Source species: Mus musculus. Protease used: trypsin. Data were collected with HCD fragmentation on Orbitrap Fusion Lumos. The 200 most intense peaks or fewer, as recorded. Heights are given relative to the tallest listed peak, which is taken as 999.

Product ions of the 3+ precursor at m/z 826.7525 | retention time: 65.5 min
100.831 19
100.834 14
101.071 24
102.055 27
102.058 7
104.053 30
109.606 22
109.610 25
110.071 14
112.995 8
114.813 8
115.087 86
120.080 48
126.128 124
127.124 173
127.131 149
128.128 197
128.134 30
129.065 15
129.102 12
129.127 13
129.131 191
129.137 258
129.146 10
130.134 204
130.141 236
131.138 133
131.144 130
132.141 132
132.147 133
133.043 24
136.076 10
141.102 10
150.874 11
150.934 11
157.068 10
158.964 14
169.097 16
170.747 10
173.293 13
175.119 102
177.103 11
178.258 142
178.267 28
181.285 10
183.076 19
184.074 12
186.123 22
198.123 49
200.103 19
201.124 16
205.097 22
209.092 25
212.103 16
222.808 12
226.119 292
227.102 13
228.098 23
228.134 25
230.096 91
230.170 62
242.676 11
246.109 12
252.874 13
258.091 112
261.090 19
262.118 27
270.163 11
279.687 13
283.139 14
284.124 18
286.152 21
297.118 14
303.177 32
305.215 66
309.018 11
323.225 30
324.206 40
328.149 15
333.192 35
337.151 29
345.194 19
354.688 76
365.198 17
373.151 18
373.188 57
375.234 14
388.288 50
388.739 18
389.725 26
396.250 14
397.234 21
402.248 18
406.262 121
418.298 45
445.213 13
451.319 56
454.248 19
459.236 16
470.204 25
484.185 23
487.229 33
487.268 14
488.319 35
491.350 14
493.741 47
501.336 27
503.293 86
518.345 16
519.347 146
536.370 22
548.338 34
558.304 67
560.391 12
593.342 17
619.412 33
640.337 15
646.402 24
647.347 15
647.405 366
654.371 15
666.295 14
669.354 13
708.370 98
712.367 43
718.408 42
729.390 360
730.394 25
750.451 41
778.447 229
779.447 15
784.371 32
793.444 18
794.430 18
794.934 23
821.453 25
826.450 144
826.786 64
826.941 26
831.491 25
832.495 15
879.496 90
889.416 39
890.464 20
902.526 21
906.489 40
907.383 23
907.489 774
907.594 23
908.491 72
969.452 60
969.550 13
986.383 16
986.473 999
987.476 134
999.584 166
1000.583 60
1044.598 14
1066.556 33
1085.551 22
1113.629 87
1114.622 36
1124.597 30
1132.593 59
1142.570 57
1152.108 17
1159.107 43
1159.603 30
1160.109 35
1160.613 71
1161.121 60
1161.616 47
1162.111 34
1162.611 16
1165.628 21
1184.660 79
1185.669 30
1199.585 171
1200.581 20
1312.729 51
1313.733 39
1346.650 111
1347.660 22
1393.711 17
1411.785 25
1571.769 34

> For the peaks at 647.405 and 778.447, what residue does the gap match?
They sit 131.042 apart, and that matches methionine (M) (residue mass 131.040).

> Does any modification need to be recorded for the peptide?
Yes. Modification entry: a TMTpro tag on the N-terminus and carbamidomethylation on C13.

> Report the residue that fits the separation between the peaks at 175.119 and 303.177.
The gap amounts to 128.058; the matching residue is glutamine (Q) at residue mass 128.059.

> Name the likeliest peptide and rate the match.
* (tmtpro)-TIQMEPQFGGVPC(cam)PETVQR (0.99)

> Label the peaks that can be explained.
* 175.12 = y1
* 303.18 = y2
* 402.25 = y3
* 503.29 = y4
* 729.39 = y6
* 365.20 = y6^2
* 889.42 = y7
* 445.21 = y7^2
* 986.47 = y8
* 493.74 = y8^2
* 1085.55 = y9
* 1142.57 = y10
* 1199.59 = y11
* 1346.65 = y12
* 1571.77 = y14
* 406.26 = b1
* 519.35 = b2
* 647.41 = b3
* 778.45 = b4
* 907.49 = b5
* 1132.59 = b7
* 1393.71 = b10
* 286.15 = y2-NH3
* 712.37 = y6-NH3
* 969.45 = y8-NH3
* 501.34 = b2-H2O
* 890.46 = b5-NH3
* 491.35 = a2
* 619.41 = a3
* 750.45 = a4
* 879.50 = a5
* 177.10 = internal-FG-CO
* 198.12 = internal-PQ-CO
* 201.12 = internal-TV
* 205.10 = internal-FG
* 209.09 = internal-EP-H2O
* 226.12 = internal-PQ
* 227.10 = internal-EP
* 228.13 = internal-VQ
* 230.10 = internal-PC(cam)-CO
* 258.09 = internal-PC(cam)
* 261.09 = internal-ME
* 262.12 = internal-FGG
* 328.15 = internal-PET
* 373.19 = internal-IQM
* 484.19 = internal-PC(cam)PE
* 487.23 = internal-PQFGG
* 101.07 = imm(Q)
* 102.06 = imm(E)
* 104.05 = imm(M)
* 120.08 = imm(F)
* 133.04 = imm(C(cam))
* 305.22 = cleaved tag
* 126.13 = reporter
* 127.12 = reporter
* 127.13 = reporter
* 128.13 = reporter
* 128.13 = reporter
* 129.13 = reporter
* 129.13 = reporter
* 129.14 = reporter
* 130.13 = reporter
* 130.14 = reporter
* 131.14 = reporter
* 131.14 = reporter
* 132.14 = reporter
* 132.15 = reporter
* 730.39 = y6 iso1
* 779.45 = b4 iso1
* 908.49 = b5 iso1
* 987.48 = y8 iso1
* 1200.58 = y11 iso1
* 1347.66 = y12 iso1

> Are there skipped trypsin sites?
No, none.

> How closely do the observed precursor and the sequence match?
Computed m/z 826.7529, giving -0.4 ppm error.